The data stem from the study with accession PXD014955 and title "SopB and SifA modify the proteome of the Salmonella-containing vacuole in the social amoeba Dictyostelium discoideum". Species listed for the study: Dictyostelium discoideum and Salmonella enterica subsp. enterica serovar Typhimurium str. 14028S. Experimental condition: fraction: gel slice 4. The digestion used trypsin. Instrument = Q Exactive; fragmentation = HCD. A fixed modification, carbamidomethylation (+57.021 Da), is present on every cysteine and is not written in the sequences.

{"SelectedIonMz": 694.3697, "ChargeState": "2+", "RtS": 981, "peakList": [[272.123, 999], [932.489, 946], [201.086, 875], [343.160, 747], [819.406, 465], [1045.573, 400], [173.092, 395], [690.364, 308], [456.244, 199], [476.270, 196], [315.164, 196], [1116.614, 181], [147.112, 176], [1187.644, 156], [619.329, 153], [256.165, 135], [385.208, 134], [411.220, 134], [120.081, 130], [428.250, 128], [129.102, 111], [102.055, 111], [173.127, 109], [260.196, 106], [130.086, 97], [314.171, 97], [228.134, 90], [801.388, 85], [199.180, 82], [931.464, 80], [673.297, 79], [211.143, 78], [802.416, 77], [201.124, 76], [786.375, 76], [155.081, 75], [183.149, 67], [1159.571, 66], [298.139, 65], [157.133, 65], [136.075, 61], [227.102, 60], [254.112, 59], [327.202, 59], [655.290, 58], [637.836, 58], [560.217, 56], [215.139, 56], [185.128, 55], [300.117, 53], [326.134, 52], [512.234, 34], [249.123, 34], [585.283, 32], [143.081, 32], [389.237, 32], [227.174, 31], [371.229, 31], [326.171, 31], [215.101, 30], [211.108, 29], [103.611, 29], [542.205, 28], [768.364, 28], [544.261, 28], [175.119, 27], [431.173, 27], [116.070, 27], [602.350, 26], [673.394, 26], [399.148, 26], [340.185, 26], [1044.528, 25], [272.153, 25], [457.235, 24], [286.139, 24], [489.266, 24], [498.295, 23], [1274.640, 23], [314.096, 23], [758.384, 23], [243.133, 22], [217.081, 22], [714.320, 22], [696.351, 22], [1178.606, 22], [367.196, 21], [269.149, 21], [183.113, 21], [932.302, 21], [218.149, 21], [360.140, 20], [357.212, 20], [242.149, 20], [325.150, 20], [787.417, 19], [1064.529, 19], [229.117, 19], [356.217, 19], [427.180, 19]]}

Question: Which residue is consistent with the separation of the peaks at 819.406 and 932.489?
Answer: Gap: 113.083 | Match: leucine or isoleucine (L/I) | Residue mass: 113.084

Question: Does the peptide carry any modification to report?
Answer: Yes. To report: methylation on E9.

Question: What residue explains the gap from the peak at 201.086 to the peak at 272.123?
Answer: A difference of 71.037 is observed; it matches alanine (A), residue mass 71.037.

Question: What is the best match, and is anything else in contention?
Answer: AEAAIIEAE(+14.02)SEIK [fairly confident]

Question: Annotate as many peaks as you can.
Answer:
immonium E: 102.055
y1-H2O: 129.102
y1-NH3: 130.086
internal AA: 143.081
y1: 147.112
internal AI-CO: 157.133
a2: 173.092
internal AI: 185.128
internal II-CO: 199.180
b2: 201.086
internal AE(+14.02): 215.101
internal IE-CO: 215.139
internal SE: 217.081
internal II: 227.174
internal IE: 243.133
b3-H2O: 254.112
internal AAI: 256.165
y2: 260.196
b3: 272.123
internal IEA: 314.171
a4: 315.164
b4-H2O: 325.150
b4: 343.160
internal IIE: 356.217
internal E(+14.02)SE: 360.140
y3-H2O: 371.229
internal EAAI: 385.208
y3: 389.237
a5: 428.250
internal EAE(+14.02)S: 431.173
b5: 456.244
y4: 476.270
y5: 619.329
y6: 690.364
y7-H2O: 801.388
y7: 819.406
y8: 932.489
y9: 1045.573
y10: 1116.614
y11: 1187.644

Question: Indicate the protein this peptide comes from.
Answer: Major vault protein beta (mvpB, P54659, Dictyostelium discoideum), residues 716 to 728.